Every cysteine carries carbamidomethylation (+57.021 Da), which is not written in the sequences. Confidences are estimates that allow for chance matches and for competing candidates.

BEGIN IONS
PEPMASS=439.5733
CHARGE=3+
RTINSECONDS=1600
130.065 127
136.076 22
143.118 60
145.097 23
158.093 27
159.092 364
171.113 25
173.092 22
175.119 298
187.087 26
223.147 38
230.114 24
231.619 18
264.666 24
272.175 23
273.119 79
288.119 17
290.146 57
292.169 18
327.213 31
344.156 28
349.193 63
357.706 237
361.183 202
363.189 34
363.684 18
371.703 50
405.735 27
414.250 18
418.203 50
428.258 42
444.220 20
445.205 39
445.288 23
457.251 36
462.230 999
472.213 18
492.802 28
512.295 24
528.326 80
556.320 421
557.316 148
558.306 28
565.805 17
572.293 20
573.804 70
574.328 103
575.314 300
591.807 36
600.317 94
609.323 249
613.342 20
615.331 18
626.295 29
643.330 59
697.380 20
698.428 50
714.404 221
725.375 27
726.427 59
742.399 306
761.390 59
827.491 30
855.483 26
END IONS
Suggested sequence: VARTQWLTADR (99%)
Molecular formula: C57H93N19O17
Calculated mass: 1315.6997 Da
Precursor mass error: -1.2 ppm
Precursor neutral mass: 1315.698 Da
Order not fixed by the main ion series: none
Matched peaks:
- y1, 175.119
- y2, 290.146
- y3, 361.183
- y4, 462.230
- y4^2, 231.619
- y5, 575.314
- y6, 761.390
- y9^2, 573.804
- y10^2, 609.323
- b2, 171.113
- b3, 327.213
- b4, 428.258
- b5, 556.320
- b6, 742.399
- b6^2, 371.703
- b7, 855.483
- y1-NH3, 158.093
- y2-NH3, 273.119
- y3-NH3, 344.156
- y4-H2O, 444.220
- y4-NH3, 445.205
- y10-H2O^2, 600.317
- b6-NH3, 725.375
- b6-NH3^2, 363.189
- a2, 143.118
- a5, 528.326
- a6, 714.404
- a7, 827.491
- int TA-CO, 145.097
- int TA, 173.092
- int TQ, 230.114
- int TAD, 288.119
- int ARTQ, 457.251
- int RTQW, 572.293
- W immonium, 159.092

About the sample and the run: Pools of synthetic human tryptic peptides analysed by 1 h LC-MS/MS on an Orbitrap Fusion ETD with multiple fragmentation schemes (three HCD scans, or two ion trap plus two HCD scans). The sample: run type: standard. Peptide fragmentation: HCD. Source: synthetic peptides.